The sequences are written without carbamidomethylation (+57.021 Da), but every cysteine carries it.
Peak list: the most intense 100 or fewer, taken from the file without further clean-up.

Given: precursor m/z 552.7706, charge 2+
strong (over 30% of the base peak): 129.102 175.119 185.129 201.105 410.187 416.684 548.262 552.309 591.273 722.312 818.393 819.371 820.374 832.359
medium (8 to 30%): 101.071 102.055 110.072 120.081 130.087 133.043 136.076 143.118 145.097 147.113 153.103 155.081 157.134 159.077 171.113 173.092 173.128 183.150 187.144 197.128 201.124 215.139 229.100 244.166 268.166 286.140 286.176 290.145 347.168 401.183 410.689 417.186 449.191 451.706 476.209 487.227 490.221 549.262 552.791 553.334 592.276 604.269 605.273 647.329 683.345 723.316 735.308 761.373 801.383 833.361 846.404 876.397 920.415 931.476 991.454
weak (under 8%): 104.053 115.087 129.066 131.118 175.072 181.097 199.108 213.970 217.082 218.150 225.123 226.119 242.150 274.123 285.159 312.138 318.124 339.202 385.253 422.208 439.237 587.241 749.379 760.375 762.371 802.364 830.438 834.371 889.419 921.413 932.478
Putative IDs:
1. LATPMTAEDR (99%)
Modifications: none; Chemical formula: C45H77N13O17S; Calculated mass: 1103.5281 Da; Bond coverage: 8 of 9; Stretches of unproven order: A7-E8
Peak labels: 175.119 y1, 290.145 y2, 490.221 y4, 591.273 y5, 722.312 y6, 819.371 y7, 410.187 y7++, 920.415 y8, 991.454 y9, 185.129 b2, 286.176 b3, 401.183 y3-H2O, 451.706 y8-H2O++, 487.227 y9-H2O++, 268.166 b3-H2O, 157.134 a2, 102.055 imm. E, 104.053 imm. M, 410.689 y7++ iso1, 592.276 y5 iso1, 723.316 y6 iso1, 820.374 y7 iso1, 921.413 y8 iso1

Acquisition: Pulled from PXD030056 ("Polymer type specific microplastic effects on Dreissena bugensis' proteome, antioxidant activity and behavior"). The material is from Dreissena rostriformis bugensis. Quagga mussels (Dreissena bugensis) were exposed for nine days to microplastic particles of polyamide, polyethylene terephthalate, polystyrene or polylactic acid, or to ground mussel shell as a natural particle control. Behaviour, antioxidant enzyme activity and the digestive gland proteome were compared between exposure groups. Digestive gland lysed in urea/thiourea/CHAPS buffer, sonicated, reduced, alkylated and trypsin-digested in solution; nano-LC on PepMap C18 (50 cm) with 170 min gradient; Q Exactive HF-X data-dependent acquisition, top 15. Sample conditions: material: digestive gland. Enzymatic digestion was performed using trypsin. Instrument for these spectra: Q Exactive HF-X.